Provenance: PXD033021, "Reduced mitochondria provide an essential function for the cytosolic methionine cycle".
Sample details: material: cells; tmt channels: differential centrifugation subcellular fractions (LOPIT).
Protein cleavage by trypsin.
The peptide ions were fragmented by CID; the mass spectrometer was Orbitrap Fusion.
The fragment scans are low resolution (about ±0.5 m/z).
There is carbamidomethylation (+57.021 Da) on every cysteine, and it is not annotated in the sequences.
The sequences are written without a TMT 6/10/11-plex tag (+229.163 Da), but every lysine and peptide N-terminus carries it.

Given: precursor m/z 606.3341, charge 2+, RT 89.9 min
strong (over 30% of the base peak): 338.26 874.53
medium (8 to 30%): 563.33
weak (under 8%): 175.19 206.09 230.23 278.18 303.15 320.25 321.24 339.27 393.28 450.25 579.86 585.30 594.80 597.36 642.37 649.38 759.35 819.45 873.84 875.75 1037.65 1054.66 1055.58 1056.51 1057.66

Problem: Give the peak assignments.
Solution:
| m/z | ion |
|---|---|
| 874.53 | b6 |
| 338.26 | y2 |
| 563.33 | b3 |
| 321.24 | y2-NH3 |
| 597.36 | p-H2O^2+ |
| 393.28 | b1 |
| 819.45 | y7 |
| 649.38 | y5 |
| 450.25 | b2 |
| 320.25 | y2-H2O |
| 175.19 | y1 |

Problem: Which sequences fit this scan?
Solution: YGLPVDYR (confidence 0.99)

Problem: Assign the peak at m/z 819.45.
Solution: The ion at m/z 819.45 is y7, corresponding to the last 7 residues (GLPVDYR), charge 1+.